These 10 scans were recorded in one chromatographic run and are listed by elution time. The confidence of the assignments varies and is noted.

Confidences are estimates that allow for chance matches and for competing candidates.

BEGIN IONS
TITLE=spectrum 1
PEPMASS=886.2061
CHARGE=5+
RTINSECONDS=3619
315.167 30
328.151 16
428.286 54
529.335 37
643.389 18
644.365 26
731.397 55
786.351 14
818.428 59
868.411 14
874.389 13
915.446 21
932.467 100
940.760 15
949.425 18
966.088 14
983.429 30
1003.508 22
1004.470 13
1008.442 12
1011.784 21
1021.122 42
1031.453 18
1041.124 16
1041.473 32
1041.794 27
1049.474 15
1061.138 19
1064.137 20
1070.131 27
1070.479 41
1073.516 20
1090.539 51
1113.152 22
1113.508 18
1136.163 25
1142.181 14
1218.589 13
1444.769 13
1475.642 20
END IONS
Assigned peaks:
mz,ion
428.286,y4
529.335,y5 +T
644.365,y6 +D
731.397,y7 +S
818.428,y8 +S
932.467,y9 +N
1003.508,y10 +A
1090.539,y11 +S
1218.589,y12 +Q
315.167,b3 +SQV
983.429,b26³⁺
1021.122,b27³⁺ +L
1070.131,b28³⁺ +F
915.446,y9-NH3
1073.516,y11-NH3
Peptide call: SQVEDAEDREDTVSEEKPESHNHGQNLFQSANSSDTPALK at M+1 - 0.80

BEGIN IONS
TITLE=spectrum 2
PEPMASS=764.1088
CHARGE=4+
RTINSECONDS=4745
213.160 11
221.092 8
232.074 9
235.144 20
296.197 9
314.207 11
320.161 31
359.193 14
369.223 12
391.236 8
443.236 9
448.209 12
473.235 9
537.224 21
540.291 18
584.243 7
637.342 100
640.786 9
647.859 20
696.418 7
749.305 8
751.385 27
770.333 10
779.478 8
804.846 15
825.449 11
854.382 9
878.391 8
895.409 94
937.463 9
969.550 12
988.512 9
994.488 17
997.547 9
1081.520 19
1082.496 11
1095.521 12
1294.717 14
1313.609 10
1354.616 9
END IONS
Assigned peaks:
mz,ion
359.193,y3 +PDK
473.235,y4 +N
895.409,y8
448.209,y8²⁺
1095.521,y10 +SI
1354.616,y12 +MQ
320.161,b3 +VGY
537.224,PGMHN internal
Peptide call: VGYVSSDFGNHPTSHLMQSIPGMHNPDK at M+1 - 0.60

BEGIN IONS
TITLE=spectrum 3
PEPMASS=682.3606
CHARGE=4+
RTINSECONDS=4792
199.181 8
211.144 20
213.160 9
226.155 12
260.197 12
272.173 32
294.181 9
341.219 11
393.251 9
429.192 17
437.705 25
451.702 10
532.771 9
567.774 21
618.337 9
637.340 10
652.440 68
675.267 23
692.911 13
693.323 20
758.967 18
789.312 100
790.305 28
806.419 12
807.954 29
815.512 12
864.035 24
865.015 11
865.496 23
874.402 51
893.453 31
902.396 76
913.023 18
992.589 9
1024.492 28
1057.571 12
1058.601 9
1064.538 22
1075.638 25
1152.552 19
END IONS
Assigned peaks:
mz,ion
260.197,y2 +IK
652.440,y6
1058.601,y9 +PKT[Phospho]
692.911,y12²⁺ +AVR
807.954,y14²⁺ +TE
913.023,y16²⁺ +PL
675.267,b6
789.312,b7 +N
902.396,b8 +L
451.702,b8²⁺
758.967,y14-H3PO4²⁺
815.512,y15-H3PO4²⁺
864.035,y16-H3PO4²⁺
874.402,a8
211.144,LP internal
213.160,VI internal
226.155,PK internal
294.181,PPV internal
393.251,PPVV internal
Peptide call: SSNRDDNLPLTEAVRPKT[Phospho]PPVVIK - 0.85
Precursor mass error: -1.1 ppm; Protein: Synapse-associated protein 1 (Syap1, Q9D5V6)

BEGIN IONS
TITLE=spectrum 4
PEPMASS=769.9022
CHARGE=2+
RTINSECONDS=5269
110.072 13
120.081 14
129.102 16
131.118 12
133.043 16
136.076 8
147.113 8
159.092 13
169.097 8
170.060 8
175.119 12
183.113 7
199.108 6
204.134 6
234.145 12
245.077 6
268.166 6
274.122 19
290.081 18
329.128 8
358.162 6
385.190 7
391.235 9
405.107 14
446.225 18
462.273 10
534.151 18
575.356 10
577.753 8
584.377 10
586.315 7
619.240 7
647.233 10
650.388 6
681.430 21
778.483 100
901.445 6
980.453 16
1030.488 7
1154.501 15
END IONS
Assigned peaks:
mz,ion
147.113,y1 +K
204.134,y2 +G
584.377,y6
681.430,y7 +P
778.483,y8 +P
274.122,b2 +IC[Carbamidomethyl]
647.233,b5 +EDE
129.102,y1-H2O
619.240,a5
268.166,PVA internal
358.162,DEI internal
391.235,PPPV internal
405.107,C[Carbamidomethyl]ED internal
462.273,PPPVA internal
534.151,C[Carbamidomethyl]EDE internal
575.356,PPPVAL internal
133.043,imm. C(cam)
Peptide call: IC[Carbamidomethyl]EDEIPPPVALGK at M+1 - 0.99
Protein: Coiled-coil and C2 domain-containing protein 1B (Cc2d1b, Q8BRN9)

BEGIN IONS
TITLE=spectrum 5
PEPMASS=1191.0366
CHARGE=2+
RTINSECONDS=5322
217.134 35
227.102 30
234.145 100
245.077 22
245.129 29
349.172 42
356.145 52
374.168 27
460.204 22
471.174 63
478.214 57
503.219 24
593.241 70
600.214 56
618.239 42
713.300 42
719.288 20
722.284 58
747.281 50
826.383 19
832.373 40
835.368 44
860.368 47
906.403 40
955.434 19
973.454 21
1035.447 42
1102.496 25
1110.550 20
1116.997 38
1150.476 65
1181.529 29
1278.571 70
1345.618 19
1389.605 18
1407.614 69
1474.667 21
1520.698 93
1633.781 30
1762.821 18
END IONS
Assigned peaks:
mz,ion
234.145,y2 +SK
349.172,y3 +D
478.214,y4 +E
593.241,y5 +D
722.284,y6 +E
835.368,y7 +L
906.403,y8 +A
1035.447,y9 +E
1150.476,y10 +D
1278.571,y11 +K
1407.614,y12 +E
1520.698,y13 +L
1633.781,y14 +I
1762.821,y15 +E
1116.997,y19²⁺
245.129,b2 +FP
374.168,b3 +E
503.219,b4 +E
618.239,b5 +D
747.281,b6 +E
860.368,b7 +I
973.454,b8 +L
1102.496,b9 +E
1345.618,b11 +KD
1474.667,b12 +E
460.204,y4-H2O
1389.605,y12-H2O
955.434,b8-H2O
217.134,a2
719.288,a6
832.373,a7
1181.529,precursor-H2O²⁺
227.102,PE internal
245.077,ED internal
356.145,PEE internal
471.174,PEED internal
600.214,PEEDE internal
713.300,PEEDEI internal
Peptide call: FPEEDEILEKDEALEDEDSK at M+1 - 0.99
Protein: Eukaryotic translation initiation factor 2 subunit 2 (Eif2s2, Q99L45)

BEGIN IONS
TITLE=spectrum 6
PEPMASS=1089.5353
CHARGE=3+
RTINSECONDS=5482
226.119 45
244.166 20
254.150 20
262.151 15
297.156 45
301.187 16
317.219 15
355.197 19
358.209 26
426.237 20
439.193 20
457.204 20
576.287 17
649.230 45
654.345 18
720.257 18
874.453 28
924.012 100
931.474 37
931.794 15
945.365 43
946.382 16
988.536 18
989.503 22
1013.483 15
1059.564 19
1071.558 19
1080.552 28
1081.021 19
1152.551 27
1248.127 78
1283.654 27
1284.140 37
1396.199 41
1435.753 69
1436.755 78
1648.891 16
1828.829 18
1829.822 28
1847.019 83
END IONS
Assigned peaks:
mz,ion
301.187,y3 +PGK
358.209,y4 +G
1847.019,y20
924.012,y20²⁺
1248.127,y25²⁺
1283.654,y26²⁺ +A
1396.199,y28²⁺ +PQ
457.204,b5-H2O
226.119,PAG internal
297.156,APQ internal
649.230,PEC[Carbamidomethyl]FD internal
Peptide call: SQSTAPQAPEC[Carbamidomethyl]FDPAGPAGLVRPTSGLSQGPGK at M+1 - 0.60

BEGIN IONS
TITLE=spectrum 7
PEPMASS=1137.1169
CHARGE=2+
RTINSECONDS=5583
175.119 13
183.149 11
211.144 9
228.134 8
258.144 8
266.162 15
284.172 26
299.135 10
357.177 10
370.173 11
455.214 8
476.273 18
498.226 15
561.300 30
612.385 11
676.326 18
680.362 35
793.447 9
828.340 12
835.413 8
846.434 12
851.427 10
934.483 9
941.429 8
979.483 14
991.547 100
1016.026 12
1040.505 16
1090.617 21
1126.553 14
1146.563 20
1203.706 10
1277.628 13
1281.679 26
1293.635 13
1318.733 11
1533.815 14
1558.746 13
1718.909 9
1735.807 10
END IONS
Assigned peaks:
mz,ion
476.273,y4
680.362,y6 +GF
793.447,y7 +I
991.547,y9 +PT
1090.617,y10 +V
1203.706,y11 +I
1318.733,y12 +D
1533.815,y14 +SQ
1016.026,y19²⁺
1281.679,b12
258.144,y2-H2O
299.135,PSN internal
357.177,QDI internal
370.173,PSNA internal
Peptide call: LKPSNAQSQDIVPTIGFSIEK at M+1 - 0.90
Protein: ADP-ribosylation factor-like protein 6 (Arl6, O88848)

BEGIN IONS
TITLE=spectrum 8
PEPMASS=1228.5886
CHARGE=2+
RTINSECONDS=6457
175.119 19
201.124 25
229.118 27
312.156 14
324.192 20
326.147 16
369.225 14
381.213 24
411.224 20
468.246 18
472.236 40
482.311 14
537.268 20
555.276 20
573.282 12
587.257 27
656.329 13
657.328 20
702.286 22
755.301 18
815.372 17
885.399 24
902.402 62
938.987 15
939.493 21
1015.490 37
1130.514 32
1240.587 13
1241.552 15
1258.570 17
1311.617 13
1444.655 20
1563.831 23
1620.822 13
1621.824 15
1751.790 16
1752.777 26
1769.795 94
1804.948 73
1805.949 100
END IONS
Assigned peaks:
mz,ion
472.236,y4
587.257,y5 +D
702.286,y6 +D
815.372,y7 +L
902.402,y8 +S
1015.490,y9 +I
1130.514,y10 +D
1258.570,y11 +Q
1444.655,y12 +W
1769.795,y15 +PNN
885.399,y15²⁺
229.118,b2 +EV
573.282,b6
1241.552,y11-NH3
1751.790,y15-H2O
1752.777,y15-NH3
324.192,b3-H2O
381.213,b4-H2O
468.246,b5-H2O
555.276,b6-H2O
201.124,a2
326.147,PNN internal
Peptide call: EVLGSSLPNNWQDISLDDGHMK at M+1 - 0.99
Protein: Large ribosomal subunit protein mL50 (Mrpl50, Q8VDT9)

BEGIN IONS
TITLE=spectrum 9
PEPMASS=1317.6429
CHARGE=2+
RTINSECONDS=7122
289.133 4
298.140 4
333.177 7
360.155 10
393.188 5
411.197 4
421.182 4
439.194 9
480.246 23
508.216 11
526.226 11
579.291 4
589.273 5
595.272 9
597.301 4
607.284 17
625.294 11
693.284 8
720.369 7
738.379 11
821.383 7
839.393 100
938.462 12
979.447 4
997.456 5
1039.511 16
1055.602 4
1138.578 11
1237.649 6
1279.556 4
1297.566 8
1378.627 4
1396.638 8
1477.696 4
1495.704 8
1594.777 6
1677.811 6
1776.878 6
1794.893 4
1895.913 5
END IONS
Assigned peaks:
mz,ion
333.177,y3 +GEK
480.246,y4 +F
595.272,y5 +D
839.393,y7 +PF
938.462,y8 +V
1039.511,y9 +T
1138.578,y10 +V
1237.649,y11 +V
1895.913,y18
439.194,b4
526.226,b5 +S
625.294,b6 +V
738.379,b7 +L
997.456,b10 +GSD
1297.566,b13 +AND
1396.638,b14 +V
1495.704,b15 +V
1594.777,b16 +V
1794.893,b18 +TV
821.383,y7-H2O
421.182,b4-H2O
508.216,b5-H2O
607.284,b6-H2O
720.369,b7-H2O
979.447,b10-H2O
1279.556,b13-H2O
1378.627,b14-H2O
1477.696,b15-H2O
1677.811,b17-H2O
1776.878,b18-H2O
411.197,a4
597.301,a6
360.155,PFD internal
693.284,PFDFGE internal
Peptide call: ETAHSVLGSDANDVVVTVPFDFGEK at M+1 - 0.99
Protein: Heat shock 70 kDa protein 14 (Hspa14, Q99M31)

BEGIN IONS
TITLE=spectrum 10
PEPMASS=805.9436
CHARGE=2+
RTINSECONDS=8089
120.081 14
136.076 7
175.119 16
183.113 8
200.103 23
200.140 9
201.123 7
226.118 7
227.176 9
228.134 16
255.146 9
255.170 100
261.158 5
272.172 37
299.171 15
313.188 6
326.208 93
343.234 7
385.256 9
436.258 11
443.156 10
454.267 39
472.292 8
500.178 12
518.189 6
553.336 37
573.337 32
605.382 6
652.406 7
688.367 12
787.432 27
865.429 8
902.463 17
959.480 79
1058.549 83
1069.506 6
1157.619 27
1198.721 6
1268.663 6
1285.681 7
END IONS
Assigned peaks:
mz,ion
175.119,y1 +R
272.172,y2 +P
385.256,y3 +L
472.292,y4 +S
573.337,y5 +T
688.367,y6 +D
787.432,y7 +V
902.463,y8 +D
959.480,y9 +G
1058.549,y10 +V
1157.619,y11 +V
1285.681,y12 +Q
255.170,b2 +[Formyl]-IL
326.208,b3 +A
454.267,b4 +Q
553.336,b5 +V
652.406,b6 +V
255.146,y2-NH3
1268.663,y12-NH3
436.258,b4-H2O
227.176,a2
183.113,SL-H2O internal
200.103,AQ internal
200.140,QV-CO internal
201.123,SL internal
228.134,QV internal
299.171,AQV internal
313.188,LAQ internal
Peptide call: [Formyl]-ILAQVVGDVDTSLPR - 0.90
Precursor mass error: +3.2 ppm; Protein: 116 kDa U5 small nuclear ribonucleoprotein component (Eftud2, O08810)

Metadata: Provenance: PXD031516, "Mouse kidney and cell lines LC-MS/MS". The sample originates from Mus musculus. Tissue lysed, protein reduced/alkylated, digested (Trypsin/Lys-C on S-traps or LysN in urea), MCX/C18 cleanup; nanoLC C18 on Q Exactive Plus (top10 DDA) or EvoSep One with Orbitrap Fusion (DIA, 16 m/z windows). Sample details: genotype: wild type. The digesting enzyme was trypsin. Fragmentation type: HCD.